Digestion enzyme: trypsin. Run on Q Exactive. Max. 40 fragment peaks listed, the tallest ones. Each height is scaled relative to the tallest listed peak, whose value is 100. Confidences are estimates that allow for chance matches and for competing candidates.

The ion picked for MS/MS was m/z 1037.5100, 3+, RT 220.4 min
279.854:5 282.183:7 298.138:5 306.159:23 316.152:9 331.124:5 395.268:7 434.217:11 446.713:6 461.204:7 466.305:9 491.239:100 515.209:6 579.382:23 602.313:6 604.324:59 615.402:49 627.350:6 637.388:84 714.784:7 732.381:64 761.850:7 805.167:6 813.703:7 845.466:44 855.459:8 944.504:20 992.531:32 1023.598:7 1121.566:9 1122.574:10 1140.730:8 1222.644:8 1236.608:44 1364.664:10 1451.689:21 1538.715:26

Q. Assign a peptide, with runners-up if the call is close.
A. LDSYPLALAIAEEWSSQDEFLQLGQMR
Estimated confidence: 99%

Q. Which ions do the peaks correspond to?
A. {"y4": 491.239, "y6": 732.381, "y5": 604.324, "y7": 845.466, "y10": 1236.608, "y8": 992.531, "y13": 1538.715, "y2": 306.159, "int(PLALAI)": 579.382, "y12": 1451.689, "b9": 944.504, "y3": 434.217, "y9 iso1": 1122.574, "y11": 1364.664, "b3": 316.152, "y9": 1121.566, "int(PLALA)": 466.305, "b8-H2O": 855.459, "int(PLA)": 282.183, "b4-H2O": 461.204, "int(SQD)": 331.124, "b3-H2O": 298.138}